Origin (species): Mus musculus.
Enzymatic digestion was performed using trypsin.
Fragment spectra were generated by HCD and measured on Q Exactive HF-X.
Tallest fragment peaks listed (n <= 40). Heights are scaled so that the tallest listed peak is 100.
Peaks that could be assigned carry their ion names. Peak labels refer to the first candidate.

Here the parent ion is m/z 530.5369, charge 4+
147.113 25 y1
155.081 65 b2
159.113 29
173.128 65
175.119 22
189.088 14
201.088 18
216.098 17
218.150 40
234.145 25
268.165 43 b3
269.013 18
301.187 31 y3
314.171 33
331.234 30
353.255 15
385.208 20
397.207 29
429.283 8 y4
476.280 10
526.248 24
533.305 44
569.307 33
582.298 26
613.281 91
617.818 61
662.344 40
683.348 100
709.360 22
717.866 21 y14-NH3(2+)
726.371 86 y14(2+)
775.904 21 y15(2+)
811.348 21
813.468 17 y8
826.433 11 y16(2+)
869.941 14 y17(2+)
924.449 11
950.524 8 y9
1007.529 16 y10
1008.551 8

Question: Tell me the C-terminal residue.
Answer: Lysine [K].

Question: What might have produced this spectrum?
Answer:
- GPLLSTVSQTQGHNAAQKGPK: 0.99

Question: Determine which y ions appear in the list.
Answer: y1, y3, y4, y8, y9, y10, y14, y15, y16 and y17.

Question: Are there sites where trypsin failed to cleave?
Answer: 1 in total, after K18.